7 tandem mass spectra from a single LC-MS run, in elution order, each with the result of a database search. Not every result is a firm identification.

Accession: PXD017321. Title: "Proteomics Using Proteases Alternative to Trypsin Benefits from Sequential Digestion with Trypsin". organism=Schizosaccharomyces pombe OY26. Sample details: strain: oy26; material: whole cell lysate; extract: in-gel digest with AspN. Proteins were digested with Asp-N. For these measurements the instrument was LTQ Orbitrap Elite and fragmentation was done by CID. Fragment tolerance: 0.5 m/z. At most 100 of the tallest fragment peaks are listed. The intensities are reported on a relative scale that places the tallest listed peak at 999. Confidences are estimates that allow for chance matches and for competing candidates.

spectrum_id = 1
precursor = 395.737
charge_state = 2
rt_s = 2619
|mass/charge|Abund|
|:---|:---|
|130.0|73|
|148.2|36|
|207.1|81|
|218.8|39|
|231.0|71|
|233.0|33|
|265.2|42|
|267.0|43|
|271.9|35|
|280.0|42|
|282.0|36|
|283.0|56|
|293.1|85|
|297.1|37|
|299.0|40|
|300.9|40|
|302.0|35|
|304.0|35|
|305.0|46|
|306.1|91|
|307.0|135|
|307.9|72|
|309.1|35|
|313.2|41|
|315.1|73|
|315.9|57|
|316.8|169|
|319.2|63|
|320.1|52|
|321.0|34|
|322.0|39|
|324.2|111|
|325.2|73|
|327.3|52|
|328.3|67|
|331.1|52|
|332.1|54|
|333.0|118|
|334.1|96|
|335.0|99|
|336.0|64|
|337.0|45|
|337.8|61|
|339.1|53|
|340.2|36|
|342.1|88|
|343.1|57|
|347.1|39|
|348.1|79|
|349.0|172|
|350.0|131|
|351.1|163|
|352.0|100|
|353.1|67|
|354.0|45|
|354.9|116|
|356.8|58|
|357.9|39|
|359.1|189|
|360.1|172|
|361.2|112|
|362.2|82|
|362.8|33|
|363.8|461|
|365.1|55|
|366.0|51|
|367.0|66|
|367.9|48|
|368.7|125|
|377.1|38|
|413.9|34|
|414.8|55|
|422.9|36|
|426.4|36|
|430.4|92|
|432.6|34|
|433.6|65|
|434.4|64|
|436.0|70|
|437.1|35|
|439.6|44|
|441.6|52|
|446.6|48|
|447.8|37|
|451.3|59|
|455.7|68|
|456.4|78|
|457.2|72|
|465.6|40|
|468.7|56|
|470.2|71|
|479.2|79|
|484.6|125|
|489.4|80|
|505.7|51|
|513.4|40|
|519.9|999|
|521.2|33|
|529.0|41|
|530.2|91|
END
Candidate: no confident match

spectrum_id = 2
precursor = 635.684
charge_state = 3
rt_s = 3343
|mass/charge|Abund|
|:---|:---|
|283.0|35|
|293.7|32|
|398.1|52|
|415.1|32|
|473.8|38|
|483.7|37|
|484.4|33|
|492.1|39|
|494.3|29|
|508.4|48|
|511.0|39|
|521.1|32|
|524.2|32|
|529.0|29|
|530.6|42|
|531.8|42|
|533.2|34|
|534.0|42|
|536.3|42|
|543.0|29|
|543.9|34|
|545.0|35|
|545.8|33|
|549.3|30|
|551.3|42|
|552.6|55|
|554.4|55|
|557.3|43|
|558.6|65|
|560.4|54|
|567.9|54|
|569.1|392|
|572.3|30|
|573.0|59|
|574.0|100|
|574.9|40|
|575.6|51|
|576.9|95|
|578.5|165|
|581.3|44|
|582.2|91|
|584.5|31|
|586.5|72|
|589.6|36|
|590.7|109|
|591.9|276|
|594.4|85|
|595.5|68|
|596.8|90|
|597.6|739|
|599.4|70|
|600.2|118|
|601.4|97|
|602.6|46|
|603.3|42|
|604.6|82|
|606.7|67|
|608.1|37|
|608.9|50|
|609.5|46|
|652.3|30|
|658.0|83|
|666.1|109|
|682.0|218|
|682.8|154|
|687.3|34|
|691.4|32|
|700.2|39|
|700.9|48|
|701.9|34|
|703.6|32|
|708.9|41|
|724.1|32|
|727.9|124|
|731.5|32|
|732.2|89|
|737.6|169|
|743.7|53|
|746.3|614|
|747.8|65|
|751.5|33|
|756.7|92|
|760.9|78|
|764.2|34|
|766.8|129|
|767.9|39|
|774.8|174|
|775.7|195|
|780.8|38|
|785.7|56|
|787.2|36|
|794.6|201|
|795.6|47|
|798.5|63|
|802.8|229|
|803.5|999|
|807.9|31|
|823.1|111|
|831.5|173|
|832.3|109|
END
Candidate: DKLSMPSKNFVQRKLN, probability 90%
Explained peaks: 574.0 is y9(2+) | 666.1 is y11(2+) | 774.8 is y13(2+) | 831.5 is y14(2+) | 597.6 is y15(3+)

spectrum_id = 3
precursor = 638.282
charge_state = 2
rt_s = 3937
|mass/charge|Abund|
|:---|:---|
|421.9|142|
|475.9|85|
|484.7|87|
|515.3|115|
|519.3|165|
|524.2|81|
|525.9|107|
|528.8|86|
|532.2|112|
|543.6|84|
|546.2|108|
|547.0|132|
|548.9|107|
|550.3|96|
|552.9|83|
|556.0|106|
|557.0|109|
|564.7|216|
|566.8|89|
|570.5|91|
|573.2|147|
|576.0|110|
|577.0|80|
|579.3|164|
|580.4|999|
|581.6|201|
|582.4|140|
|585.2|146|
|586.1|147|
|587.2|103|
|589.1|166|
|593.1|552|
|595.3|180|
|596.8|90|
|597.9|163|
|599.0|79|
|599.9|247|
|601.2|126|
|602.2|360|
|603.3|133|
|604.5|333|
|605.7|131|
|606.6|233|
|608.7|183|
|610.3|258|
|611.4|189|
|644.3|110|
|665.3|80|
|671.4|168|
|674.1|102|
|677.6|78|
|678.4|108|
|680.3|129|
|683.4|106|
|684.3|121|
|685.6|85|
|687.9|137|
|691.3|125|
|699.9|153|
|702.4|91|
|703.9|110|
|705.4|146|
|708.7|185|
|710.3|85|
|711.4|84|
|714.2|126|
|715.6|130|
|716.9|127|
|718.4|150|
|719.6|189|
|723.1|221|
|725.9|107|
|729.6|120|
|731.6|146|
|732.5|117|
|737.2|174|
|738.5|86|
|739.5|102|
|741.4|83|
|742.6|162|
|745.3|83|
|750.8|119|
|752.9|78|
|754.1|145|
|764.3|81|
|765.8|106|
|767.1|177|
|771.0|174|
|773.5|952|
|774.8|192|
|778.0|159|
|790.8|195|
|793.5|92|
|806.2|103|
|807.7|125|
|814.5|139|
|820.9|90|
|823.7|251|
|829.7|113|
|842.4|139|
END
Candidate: none found

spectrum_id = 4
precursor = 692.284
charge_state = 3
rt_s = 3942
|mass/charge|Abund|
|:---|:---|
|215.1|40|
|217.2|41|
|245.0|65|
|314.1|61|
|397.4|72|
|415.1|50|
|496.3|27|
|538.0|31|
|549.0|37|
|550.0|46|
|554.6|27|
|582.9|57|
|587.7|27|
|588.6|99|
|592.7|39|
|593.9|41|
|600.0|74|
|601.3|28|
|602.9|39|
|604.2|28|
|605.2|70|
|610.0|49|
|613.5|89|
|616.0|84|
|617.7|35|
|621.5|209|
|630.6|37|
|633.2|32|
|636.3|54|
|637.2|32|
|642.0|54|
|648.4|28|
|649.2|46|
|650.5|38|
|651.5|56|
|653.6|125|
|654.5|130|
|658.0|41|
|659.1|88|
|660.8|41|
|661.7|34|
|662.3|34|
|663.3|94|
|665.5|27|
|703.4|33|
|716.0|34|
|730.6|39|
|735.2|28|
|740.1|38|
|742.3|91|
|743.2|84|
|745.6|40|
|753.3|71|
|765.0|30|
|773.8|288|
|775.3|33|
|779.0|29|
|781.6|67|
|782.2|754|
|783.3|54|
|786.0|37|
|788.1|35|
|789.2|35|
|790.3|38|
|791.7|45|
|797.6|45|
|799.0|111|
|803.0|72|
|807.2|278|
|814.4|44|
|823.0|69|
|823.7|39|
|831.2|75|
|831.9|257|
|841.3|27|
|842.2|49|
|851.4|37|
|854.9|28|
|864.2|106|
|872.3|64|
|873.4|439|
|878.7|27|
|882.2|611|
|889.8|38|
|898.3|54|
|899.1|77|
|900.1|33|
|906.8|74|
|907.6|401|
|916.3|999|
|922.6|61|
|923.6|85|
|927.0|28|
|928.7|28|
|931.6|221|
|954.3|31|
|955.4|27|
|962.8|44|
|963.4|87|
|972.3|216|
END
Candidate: DESMEEEWRSKYGGNGSN, probability 90%
Explained peaks: 613.5 is y11(2+) | 742.3 is y13(2+) | 807.2 is y14(2+) | 916.3 is y16(2+)

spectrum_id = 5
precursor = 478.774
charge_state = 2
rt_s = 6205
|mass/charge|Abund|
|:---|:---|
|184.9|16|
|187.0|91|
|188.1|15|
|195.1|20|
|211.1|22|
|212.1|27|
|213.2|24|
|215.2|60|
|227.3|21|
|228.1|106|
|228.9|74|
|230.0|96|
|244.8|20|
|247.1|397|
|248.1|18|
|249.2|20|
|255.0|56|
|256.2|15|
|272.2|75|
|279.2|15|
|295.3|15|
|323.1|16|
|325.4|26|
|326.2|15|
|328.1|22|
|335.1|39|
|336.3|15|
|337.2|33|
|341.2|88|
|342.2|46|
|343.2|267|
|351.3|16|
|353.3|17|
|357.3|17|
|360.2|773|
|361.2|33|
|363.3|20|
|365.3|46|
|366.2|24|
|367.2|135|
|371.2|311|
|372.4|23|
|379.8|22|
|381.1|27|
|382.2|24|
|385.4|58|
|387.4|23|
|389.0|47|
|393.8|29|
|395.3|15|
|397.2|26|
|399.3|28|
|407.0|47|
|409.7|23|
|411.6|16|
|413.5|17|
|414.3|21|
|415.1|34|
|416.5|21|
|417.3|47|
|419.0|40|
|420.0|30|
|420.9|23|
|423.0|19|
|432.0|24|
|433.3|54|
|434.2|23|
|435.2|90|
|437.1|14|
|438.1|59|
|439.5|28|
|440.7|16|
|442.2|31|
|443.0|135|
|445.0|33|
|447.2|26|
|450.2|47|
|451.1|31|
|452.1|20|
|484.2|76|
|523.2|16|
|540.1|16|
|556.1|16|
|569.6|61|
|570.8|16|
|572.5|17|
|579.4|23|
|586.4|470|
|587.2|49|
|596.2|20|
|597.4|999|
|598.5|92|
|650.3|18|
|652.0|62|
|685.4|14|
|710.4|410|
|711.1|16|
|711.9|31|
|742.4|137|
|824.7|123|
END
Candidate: DVIGVLQNV, probability 50%; else LNQQLLDI, probability 5%
Another sequence also explains some of the peaks.
Explained peaks, taking the likeliest candidate: 360.2 is y3 | 742.4 is y7 | 328.1 is b3 | 484.2 is b5 | 597.4 is b6 | 343.2 is y3-17 | 367.2 is b4-18 | 579.4 is b6-18 | 187.0 is a2 | 361.2 is y3+i | 598.5 is b6+i

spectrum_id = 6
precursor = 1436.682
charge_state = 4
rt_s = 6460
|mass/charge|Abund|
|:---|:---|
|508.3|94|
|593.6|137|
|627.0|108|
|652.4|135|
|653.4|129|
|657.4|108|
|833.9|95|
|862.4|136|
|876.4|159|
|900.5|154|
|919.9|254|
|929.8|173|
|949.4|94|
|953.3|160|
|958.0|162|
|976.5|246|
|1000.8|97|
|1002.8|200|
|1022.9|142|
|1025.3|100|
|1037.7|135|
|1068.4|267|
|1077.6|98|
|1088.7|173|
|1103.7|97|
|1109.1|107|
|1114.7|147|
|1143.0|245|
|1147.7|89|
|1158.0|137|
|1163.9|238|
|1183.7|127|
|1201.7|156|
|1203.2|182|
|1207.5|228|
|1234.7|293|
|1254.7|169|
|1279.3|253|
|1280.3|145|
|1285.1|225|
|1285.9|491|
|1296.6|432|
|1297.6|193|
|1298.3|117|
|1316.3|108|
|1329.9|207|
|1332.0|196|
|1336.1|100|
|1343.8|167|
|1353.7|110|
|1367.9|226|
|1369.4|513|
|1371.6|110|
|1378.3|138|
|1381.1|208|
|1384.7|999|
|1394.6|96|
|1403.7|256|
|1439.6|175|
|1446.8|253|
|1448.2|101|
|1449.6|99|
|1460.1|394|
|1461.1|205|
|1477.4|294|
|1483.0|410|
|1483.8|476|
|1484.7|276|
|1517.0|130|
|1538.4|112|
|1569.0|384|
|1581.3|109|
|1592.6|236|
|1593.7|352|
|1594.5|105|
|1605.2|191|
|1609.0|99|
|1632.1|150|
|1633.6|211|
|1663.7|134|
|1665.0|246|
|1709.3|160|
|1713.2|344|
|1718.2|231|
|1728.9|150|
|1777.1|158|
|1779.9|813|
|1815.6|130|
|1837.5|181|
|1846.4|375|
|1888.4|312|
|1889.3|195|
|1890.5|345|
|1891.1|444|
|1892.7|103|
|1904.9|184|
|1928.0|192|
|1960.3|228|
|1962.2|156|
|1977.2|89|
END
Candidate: no peptide assigned

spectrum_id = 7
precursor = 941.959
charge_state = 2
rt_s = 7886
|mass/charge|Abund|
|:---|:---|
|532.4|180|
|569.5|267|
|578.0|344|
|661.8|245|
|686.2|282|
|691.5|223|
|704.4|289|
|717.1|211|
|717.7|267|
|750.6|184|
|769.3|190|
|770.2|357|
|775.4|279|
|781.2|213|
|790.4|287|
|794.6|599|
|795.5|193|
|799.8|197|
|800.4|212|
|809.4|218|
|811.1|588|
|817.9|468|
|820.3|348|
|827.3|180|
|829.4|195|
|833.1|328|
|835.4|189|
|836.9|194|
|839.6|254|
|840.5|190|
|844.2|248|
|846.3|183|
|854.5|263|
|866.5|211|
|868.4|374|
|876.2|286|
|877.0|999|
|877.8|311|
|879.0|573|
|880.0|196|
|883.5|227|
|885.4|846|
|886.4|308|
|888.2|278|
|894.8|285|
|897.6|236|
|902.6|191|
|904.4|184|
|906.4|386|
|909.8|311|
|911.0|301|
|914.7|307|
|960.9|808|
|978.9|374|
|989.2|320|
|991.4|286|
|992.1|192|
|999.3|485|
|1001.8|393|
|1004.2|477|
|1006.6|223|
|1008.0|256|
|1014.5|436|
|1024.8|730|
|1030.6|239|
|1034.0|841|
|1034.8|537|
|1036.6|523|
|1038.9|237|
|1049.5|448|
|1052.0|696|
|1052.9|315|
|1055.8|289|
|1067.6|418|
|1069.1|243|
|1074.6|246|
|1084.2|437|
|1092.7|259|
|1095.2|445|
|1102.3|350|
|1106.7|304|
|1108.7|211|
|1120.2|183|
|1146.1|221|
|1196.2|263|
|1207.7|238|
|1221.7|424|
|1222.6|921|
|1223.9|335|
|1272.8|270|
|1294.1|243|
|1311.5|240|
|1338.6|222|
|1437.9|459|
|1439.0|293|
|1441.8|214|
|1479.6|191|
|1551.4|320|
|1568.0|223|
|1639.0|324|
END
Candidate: DSVIGTMIKEFSEEANL, probability 40%
Explained peaks: 809.4 is y7 | 704.4 is b7 | 1074.6 is b10 | 1221.7 is b11 | 1437.9 is b13 | 1439.0 is b13+i